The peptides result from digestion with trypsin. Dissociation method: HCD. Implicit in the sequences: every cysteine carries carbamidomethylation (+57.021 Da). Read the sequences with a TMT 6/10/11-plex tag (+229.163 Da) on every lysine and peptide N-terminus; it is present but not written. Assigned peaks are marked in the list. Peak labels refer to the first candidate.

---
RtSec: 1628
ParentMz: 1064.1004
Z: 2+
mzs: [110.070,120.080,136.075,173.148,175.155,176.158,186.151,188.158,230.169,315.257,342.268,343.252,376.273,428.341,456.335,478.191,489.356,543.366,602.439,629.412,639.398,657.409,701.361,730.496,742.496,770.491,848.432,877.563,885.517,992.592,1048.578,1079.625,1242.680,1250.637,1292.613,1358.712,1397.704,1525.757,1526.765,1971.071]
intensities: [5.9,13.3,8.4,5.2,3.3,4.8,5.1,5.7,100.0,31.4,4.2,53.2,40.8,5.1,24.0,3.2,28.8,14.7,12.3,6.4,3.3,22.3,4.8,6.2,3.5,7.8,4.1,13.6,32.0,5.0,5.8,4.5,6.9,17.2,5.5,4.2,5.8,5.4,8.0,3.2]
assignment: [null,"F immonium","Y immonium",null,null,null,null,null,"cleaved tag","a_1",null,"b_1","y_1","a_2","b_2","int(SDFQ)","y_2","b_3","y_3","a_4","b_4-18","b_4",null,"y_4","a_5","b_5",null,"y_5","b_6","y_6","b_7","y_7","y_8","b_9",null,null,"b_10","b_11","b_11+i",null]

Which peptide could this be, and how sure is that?
IISNLDYSDFQIIK
Estimated confidence: confident, 99%

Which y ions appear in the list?
y1, y2, y3, y4, y5, y6, y7 and y8.

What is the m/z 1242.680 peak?
m/z 1242.680, ion y_8, the last 8 residues (YSDFQIIK), charge 1+.

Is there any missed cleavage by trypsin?
Count: 0.